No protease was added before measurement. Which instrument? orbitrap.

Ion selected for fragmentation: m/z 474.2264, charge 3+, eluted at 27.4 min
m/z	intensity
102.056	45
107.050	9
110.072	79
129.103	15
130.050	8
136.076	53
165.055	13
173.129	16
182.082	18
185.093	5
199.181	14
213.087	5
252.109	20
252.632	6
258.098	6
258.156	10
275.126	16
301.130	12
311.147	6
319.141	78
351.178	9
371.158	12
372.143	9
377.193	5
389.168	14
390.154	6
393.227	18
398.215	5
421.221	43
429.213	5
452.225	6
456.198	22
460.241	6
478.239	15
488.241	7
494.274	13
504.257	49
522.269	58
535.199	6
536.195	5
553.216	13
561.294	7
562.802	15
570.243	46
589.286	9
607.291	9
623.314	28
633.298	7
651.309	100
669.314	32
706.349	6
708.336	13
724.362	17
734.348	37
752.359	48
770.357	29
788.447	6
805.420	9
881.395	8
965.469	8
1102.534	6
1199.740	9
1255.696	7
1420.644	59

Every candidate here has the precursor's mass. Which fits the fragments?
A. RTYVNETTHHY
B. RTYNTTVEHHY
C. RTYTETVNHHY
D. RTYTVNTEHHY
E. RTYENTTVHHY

C - RTYTETVNHHY. Matched b and y fragment ions: 7 for A, 7 for B, 13 for C, 8 for D and 7 for E.

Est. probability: 0.99
What each peak is: imm. E at 102.056 | imm. H at 110.072 | imm. Y at 136.076 | y1 at 182.082 | internal NH at 252.109 | b4-H2O++ at 252.632 | b2 at 258.156 | internal HH at 275.126 | y2-H2O at 301.130 | y2 at 319.141 | internal VNH at 351.178 | internal NHH at 389.168 | a3 at 393.227 | b3 at 421.221 | internal TVNH at 452.225 | y3 at 456.198 | internal VNHH at 488.241 | a4 at 494.274 | b4-H2O at 504.257 | b4 at 522.269 | y4-NH3 at 553.216 | y4 at 570.243 | a5 at 623.314 | b5-H2O at 633.298 | b5 at 651.309 | y5 at 669.314 | a6 at 724.362 | b6-H2O at 734.348 | b6 at 752.359 | y6 at 770.357 | y7-H2O at 881.395 | b8 at 965.469 | b9 at 1102.534